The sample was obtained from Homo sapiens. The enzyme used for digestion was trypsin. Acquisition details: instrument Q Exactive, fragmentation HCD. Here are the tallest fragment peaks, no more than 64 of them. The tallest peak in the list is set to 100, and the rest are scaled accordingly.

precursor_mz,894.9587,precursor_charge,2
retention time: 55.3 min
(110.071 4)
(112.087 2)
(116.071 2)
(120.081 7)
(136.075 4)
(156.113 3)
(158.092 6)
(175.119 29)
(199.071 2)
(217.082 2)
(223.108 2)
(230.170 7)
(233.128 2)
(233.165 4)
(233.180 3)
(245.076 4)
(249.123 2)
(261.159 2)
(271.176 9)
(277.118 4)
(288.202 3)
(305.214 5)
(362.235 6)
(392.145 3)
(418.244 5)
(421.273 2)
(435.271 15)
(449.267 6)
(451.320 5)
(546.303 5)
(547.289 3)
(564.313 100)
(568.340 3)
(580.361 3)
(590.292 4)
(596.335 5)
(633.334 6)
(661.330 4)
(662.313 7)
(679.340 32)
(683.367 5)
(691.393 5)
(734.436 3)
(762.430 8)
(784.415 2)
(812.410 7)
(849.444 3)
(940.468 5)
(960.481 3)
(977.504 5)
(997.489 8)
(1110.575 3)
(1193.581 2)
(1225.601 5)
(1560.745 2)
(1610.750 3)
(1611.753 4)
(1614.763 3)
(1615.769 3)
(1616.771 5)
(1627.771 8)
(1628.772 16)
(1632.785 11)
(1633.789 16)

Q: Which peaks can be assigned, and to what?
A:
175.119 → y1 +R
288.202 → y2 +L
435.271 → y3 +F
564.313 → y4 +E
679.340 → y5 +N[Deamidated]
849.444 → y7 +GI
977.504 → y8 +Q
1193.581 → y10 +SE
362.235 → b1 +[TMTpro]-G
449.267 → b2 +S
596.335 → b3 +F
683.367 → b4 +S
812.410 → b5 +E
940.468 → b6 +Q
997.489 → b7 +G
1110.575 → b8 +I
1225.601 → b9 +N[Deamidated]
158.092 → y1-NH3
271.176 → y2-NH3
418.244 → y3-NH3
546.303 → y4-H2O
547.289 → y4-NH3
661.330 → y5-H2O
662.313 → y5-NH3
960.481 → y8-NH3
421.273 → a2
568.340 → a3
784.415 → a5
199.071 → internal-SE-H2O
217.082 → internal-SE
233.165 → internal-FL-CO
245.076 → internal-N[Deamidated]E
249.123 → internal-EF-CO
261.159 → internal-FL
277.118 → internal-EF
392.145 → internal-N[Deamidated]EF
112.087 → imm. R-NH3
120.081 → imm. F
305.214 → whole tag

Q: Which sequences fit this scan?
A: [TMTpro]-GSFSEQGIN[Deamidated]EFLR 99%

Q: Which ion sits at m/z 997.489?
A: That's b7 at m/z 997.489, in other words the first 7 residues (GSFSEQG), charge 1+.